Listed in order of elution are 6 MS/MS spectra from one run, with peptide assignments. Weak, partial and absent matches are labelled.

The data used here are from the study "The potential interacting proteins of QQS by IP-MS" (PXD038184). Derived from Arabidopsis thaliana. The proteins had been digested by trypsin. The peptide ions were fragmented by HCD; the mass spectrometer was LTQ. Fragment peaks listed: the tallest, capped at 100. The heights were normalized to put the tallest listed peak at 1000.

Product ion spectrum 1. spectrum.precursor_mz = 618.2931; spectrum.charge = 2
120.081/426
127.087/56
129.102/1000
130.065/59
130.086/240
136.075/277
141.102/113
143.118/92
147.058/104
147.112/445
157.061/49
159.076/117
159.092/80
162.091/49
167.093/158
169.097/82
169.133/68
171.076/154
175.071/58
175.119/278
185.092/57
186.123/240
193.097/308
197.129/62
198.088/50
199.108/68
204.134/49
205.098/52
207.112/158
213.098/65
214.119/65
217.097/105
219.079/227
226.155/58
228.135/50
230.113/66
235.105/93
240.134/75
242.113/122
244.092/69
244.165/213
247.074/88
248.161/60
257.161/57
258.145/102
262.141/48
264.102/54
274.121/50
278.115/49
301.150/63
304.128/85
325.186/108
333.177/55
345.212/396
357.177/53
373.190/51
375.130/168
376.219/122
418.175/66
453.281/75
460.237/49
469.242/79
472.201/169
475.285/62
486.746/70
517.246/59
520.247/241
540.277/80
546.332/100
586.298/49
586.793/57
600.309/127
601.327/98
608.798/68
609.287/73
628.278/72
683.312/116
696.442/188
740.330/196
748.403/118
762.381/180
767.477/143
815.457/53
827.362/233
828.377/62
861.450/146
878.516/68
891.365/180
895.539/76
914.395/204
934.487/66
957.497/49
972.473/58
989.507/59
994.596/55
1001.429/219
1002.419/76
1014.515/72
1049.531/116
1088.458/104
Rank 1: DMQVC[+71.0371]KDPTK 0.75
Matched peaks: y1 (147.112); y2 (248.161); y3 (345.212); y4 (460.237); y6 (762.381); y7 (861.450); y8 (989.507); b2 (247.074); b3 (375.130); b7 (891.365); y1-H2O (129.102); y1-NH3 (130.086); y8-NH3 (972.473); y8-NH3 2+ (486.746); a2 (219.079); p-H2O 2+ (609.287)

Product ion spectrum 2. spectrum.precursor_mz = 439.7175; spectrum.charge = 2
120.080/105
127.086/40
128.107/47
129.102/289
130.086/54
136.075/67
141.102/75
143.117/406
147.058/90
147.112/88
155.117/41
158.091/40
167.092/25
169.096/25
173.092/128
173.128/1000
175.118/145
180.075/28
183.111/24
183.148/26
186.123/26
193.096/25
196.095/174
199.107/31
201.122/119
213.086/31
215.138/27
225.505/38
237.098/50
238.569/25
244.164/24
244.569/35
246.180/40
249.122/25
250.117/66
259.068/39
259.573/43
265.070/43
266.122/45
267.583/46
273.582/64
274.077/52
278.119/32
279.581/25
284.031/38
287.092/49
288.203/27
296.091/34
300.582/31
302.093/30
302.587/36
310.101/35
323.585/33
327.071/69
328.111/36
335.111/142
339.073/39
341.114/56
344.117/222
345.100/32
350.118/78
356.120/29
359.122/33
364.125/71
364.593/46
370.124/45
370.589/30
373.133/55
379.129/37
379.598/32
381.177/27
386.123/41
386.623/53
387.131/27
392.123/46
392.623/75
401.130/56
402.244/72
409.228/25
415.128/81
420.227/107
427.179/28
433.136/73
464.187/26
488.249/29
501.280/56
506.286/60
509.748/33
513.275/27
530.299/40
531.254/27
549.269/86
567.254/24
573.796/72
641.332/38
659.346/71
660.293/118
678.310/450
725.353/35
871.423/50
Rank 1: SIEEC[+71.0371]VK 0.90
Calculated monoisotopic mass: 877.4215 Da; Cleavages seen: 5 of 6
Matched peaks: y1 (147.112); y2 (246.180); y3 (420.227); y4 (549.269); y5 (678.310); b2 (201.122); y1-H2O (129.102); y1-NH3 (130.086); y4-H2O (531.254); y5-H2O (660.293); b2-H2O (183.111); a2 (173.128); int. EEC[+71.0371]-H2O (415.128); int. EEC[+71.0371] (433.136)

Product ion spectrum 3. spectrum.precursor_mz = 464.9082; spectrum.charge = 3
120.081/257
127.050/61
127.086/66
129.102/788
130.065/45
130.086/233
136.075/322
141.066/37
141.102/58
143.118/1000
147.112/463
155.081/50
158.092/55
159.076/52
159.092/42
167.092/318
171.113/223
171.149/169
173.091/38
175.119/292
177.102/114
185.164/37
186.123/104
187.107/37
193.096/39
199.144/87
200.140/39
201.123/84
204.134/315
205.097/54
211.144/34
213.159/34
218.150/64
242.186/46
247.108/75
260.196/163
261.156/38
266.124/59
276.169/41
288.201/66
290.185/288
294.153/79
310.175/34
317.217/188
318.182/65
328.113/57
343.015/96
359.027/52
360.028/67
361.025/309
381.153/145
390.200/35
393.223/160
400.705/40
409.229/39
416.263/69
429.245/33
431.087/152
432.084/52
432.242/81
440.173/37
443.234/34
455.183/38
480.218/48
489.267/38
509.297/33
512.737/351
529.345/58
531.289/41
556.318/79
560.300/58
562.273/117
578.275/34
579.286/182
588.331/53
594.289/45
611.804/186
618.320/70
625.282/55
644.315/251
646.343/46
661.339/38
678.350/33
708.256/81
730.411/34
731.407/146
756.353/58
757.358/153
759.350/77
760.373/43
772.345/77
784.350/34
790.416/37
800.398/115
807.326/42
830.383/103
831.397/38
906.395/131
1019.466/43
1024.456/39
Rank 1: AVVVH[+57.0215]ADPDDLGK 0.90
Calculated monoisotopic mass: 1391.7045 Da; Cleavages seen: 11 of 12
Matched peaks: y1 (147.112); y2 (204.134); y3 (317.217); y4 (432.242); y6 (644.315); y7 (759.350); y8 (830.383); y9 (1024.456); y9 2+ (512.737); y10 2+ (562.273); y11 2+ (611.804); y12 2+ (661.339); b2 (171.113); y1-H2O (129.102); y1-NH3 (130.086); y2-H2O (186.123); y2-NH3 (187.107); a2 (143.118); a3 (242.186); int. DPD (328.113); int. H[+57.0215]AD (381.153); int. VVH[+57.0215] (393.223); int. VH[+57.0215]AD (480.218)

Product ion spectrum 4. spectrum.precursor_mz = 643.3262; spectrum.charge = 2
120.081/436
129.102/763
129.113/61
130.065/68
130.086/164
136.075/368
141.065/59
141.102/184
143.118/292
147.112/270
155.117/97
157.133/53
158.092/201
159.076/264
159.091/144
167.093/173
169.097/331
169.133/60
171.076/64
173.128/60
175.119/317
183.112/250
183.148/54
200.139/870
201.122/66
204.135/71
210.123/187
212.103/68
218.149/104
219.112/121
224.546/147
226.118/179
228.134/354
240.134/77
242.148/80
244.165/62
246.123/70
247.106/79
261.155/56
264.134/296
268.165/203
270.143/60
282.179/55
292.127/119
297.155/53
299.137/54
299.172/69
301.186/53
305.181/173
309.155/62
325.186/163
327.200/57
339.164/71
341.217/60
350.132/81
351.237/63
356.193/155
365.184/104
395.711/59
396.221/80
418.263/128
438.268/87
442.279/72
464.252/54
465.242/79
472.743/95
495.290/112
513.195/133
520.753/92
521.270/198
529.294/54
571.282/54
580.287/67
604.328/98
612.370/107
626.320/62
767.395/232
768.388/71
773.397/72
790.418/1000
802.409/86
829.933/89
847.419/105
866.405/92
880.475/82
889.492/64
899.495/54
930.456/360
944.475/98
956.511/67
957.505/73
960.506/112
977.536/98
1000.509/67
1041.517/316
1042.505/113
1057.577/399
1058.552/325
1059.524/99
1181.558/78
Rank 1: NLQYYE[+57.0215]ISAK 0.90
Calculated monoisotopic mass: 1284.6350 Da; Cleavages seen: 8 of 9
Matched peaks: y1 (147.112); y2 (218.149); y3 (305.181); y4 (418.263); y5 (604.328); y6 (767.395); y7 (930.456); b2 (228.134); b3 (356.193); y1-H2O (129.102); y1-NH3 (130.086); y2-NH3 (201.122); y8-H2O 2+ (520.753); b2-H2O (210.123); b3-NH3 (339.164); a2 (200.139); int. YYE[+57.0215] (513.195); immonium Y (136.075)

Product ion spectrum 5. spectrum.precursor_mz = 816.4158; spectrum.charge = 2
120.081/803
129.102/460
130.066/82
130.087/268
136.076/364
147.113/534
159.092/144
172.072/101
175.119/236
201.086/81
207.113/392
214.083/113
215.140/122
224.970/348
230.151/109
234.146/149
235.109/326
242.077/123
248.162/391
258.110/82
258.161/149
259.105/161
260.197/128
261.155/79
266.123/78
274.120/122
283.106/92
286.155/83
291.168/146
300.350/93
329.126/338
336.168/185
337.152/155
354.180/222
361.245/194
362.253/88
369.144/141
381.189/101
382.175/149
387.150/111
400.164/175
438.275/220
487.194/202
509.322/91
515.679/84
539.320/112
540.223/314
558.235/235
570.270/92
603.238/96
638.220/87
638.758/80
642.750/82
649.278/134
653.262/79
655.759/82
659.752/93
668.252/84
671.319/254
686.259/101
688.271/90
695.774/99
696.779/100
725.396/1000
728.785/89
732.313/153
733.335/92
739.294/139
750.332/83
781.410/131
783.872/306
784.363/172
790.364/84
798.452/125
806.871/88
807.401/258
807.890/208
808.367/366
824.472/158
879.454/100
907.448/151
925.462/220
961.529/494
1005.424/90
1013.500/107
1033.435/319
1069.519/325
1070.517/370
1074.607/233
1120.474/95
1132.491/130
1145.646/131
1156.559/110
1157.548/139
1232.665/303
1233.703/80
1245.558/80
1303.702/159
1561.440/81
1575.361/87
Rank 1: [+27.9949]-YHASAIHVPGPEVAR 0.90
Calculated monoisotopic mass: 1630.8216 Da; Cleavages seen: 8 of 14
Matched peaks: y1 (175.119); y7 (725.396); y8 (824.472); y9 (961.529); y10 (1074.607); y11 (1145.646); y12 (1232.665); y13 (1303.702); b2 (329.126); b3 (400.164); b4 (487.194); b5 (558.235); b6 (671.319); b7 (808.367); b8 (907.448); b5-H2O (540.223); b7-H2O (790.364); a8 (879.454); p-H2O 2+ (807.401); immonium Y (136.076)

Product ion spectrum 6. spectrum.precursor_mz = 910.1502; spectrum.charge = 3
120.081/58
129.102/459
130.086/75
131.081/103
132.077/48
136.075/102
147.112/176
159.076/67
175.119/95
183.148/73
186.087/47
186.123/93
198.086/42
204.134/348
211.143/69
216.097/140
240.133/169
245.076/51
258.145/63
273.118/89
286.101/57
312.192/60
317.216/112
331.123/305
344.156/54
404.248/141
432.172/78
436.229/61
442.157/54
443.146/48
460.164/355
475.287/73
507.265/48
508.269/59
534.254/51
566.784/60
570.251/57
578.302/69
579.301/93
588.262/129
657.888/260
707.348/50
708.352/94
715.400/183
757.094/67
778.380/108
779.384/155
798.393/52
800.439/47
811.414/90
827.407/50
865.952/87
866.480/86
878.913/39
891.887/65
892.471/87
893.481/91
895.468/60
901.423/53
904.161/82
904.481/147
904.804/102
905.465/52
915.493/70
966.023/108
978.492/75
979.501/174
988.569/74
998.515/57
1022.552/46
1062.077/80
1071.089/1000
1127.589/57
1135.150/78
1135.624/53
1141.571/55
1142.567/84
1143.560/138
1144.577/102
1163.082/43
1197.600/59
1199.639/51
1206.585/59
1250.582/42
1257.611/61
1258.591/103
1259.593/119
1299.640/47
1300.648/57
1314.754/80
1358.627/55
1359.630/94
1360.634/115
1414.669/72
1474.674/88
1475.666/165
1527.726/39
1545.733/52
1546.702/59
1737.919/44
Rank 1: [+57.0215]-TGDEKPITVSVDDGIRPTTTLASLGK 0.80
Matched peaks: y1 (147.112); y2 (204.134); y3 (317.216); y4 (404.248); y5 (475.287); y10 (988.569); y13 (1314.754); y13 2+ (657.888); y14 2+ (715.400); y17 2+ (865.952); y18 2+ (915.493); y19 2+ (966.023); y20 2+ (1022.552); y21 2+ (1071.089); y22 2+ (1135.150); b1 (159.076); b2 (216.097); b3 (331.123); b4 (460.164); b5 (588.262); b7 (798.393); b9 (998.515); b12 (1299.640); b13 (1414.669); b21 2+ (1127.589); b22 2+ (1163.082); y1-H2O (129.102); y1-NH3 (130.086); y2-H2O (186.123); y21-H2O 2+ (1062.077); b2-H2O (198.086); b4-H2O (442.157); b5-H2O (570.251); b23-H2O 2+ (1197.600); a1 (131.081); a4 (432.172); p-H2O 3+ (904.161); p-NH3 3+ (904.481); int. PI-CO (183.148); int. PI (211.143); int. EK-H2O (240.133); int. DE (245.076); int. EK (258.145); int. PIT (312.192); b12 isotope (1300.648)